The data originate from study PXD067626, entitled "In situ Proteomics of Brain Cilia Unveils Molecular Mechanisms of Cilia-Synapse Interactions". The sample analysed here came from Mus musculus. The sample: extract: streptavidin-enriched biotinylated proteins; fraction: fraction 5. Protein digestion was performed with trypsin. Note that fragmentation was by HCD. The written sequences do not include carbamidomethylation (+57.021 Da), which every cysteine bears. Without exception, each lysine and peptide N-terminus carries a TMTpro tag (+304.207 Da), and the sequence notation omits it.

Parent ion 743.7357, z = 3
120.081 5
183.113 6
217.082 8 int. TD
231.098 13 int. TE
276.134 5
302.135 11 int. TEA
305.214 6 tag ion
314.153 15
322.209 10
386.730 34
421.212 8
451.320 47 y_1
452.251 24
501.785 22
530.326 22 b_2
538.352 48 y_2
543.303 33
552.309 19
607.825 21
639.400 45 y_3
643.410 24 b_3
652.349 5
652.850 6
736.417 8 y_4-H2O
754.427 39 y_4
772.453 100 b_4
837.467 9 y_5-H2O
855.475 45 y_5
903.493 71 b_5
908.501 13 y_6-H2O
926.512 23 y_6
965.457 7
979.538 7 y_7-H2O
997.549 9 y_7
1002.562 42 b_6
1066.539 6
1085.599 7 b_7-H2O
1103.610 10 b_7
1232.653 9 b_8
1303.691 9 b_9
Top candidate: PQLEMVTEAATDTSK
Estimated probability: 99%
Alternative assignments: n/a
Matched intensity: 73%; Cleavages seen: 13 of 14; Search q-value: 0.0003; From protein: Lon protease homolog, mitochondrial (Lonp1, Q8CGK3); Species: Mus musculus; Measured neutral mass: 2228.185 Da; Order not fixed by the main ion series: P1-Q2